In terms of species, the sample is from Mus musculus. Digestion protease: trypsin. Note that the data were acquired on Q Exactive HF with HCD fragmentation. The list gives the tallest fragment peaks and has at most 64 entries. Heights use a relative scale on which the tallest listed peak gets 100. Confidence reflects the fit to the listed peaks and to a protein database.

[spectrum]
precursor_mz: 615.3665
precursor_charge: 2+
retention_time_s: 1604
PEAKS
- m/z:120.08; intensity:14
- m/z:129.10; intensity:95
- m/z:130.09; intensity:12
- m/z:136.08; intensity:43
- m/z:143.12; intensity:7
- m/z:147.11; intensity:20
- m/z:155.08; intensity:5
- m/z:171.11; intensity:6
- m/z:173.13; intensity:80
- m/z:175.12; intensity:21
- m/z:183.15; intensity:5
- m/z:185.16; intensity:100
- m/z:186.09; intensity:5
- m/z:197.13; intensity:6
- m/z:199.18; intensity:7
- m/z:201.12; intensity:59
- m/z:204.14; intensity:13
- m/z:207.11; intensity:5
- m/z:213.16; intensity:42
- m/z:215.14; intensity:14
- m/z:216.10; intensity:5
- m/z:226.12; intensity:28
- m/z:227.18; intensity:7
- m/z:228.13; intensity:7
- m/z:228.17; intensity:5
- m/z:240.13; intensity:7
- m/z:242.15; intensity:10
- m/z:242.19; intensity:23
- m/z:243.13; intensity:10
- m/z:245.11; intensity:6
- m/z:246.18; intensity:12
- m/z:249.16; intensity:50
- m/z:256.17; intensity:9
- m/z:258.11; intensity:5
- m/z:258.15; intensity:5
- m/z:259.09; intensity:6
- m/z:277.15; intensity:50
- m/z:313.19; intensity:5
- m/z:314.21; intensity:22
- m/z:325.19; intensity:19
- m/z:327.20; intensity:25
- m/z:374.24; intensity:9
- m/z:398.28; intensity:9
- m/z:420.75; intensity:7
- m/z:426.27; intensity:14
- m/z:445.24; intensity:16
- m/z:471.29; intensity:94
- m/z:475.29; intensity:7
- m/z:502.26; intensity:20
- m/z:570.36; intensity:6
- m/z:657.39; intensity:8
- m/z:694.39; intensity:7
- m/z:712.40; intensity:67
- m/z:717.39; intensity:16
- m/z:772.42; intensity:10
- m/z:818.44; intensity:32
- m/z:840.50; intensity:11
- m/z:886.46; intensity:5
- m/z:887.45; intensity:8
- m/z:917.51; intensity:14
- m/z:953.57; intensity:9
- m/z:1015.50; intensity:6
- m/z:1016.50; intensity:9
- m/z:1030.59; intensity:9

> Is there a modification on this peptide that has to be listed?
Nope.

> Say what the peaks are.
147.11	y1 +K
204.14	y2 +G
445.24	y5 +PGS
502.26	y6 +G
712.40	y8 +PL
840.50	y9 +K
420.75	y9(2+)
953.57	y10 +L
277.15	b2 +LY
129.10	y1-18
130.09	y1-17
694.39	y8-18
249.16	a2
325.19	internal LGPG
136.08	immonium Y

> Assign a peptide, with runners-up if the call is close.
LYLKPLGPGSGK
How sure: almost certain
Runners-up: none